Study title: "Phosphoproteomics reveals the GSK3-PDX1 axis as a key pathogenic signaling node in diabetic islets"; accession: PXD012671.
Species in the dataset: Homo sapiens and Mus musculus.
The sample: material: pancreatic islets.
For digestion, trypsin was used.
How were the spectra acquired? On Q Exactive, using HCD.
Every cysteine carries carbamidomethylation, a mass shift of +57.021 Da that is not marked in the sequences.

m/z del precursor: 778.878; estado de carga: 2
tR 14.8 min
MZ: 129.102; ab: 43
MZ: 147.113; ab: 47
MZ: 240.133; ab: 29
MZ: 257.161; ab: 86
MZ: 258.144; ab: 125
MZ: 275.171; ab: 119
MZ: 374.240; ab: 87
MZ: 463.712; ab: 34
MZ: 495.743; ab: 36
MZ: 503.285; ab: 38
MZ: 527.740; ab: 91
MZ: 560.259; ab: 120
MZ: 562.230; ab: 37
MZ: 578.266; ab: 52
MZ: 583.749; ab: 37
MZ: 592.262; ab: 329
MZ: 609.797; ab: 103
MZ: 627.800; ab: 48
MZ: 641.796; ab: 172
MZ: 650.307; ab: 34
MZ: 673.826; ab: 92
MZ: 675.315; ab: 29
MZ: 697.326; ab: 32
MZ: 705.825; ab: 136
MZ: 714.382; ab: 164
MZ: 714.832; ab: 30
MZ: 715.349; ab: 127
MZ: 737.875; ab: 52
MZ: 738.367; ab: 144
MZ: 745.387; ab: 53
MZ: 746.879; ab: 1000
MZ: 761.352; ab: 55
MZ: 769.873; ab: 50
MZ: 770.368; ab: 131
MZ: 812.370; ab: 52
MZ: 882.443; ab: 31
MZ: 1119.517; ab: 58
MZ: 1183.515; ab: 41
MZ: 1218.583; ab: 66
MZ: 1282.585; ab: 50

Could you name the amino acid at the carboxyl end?
Lysine, written K.

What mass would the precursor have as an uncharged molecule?
Neutral mass: 1555.741 Da; formula: (m/z − 1.00728) × 2.

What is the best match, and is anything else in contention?
RM(ox)EELHNQEVQK 99%

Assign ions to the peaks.
147.113 y1, 275.171 y2, 374.240 y3, 503.285 y4, 745.387 y6, 882.443 y7, 562.230 b4, 675.315 b5, 812.370 b6, 463.712 b7²⁺, 527.740 b8²⁺, 1183.515 b9, 592.262 b9²⁺, 1282.585 b10, 641.796 b10²⁺, 705.825 b11²⁺, 129.102 y1-H2O, 257.161 y2-H2O, 258.144 y2-NH3, 1119.517 b9-CH4SO, 583.749 b9-NH3²⁺, 1218.583 b10-CH4SO, 746.879 parent-CH4SO²⁺, 769.873 parent-H2O²⁺, 770.368 parent-NH3²⁺